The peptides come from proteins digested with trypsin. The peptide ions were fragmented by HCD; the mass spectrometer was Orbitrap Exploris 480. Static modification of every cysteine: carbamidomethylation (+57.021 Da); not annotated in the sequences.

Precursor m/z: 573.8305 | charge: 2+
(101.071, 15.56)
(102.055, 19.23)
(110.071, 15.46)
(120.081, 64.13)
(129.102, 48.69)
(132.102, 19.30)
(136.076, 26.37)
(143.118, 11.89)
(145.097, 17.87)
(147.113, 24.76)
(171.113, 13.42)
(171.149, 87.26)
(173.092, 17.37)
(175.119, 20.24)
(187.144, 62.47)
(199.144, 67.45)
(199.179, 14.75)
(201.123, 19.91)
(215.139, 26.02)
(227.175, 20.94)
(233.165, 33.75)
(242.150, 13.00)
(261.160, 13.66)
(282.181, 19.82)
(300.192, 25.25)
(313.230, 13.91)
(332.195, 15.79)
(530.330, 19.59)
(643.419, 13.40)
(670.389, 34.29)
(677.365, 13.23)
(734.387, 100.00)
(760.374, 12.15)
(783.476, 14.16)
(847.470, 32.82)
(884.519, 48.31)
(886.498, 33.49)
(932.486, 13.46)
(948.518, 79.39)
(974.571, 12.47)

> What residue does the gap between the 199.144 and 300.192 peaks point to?
It works out to 101.048, which fits threonine (T) (residue mass 101.048).

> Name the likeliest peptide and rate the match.
1. VVTLGEIM[Oxidation]LR [confident, 99%]

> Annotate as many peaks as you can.
m/z 102.055: Imm-E
m/z 171.149: a2+
m/z 175.119: y1+
m/z 199.144: b2+
m/z 282.181: b3-H2O+
m/z 300.192: b3+
m/z 670.389: y6-CH4SO+
m/z 677.365: y5+
m/z 734.387: y6+
m/z 783.476: y7-CH4SO+
m/z 847.470: y7+
m/z 884.519: y8-CH4SO+
m/z 948.518: y8+

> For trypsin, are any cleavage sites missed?
None present.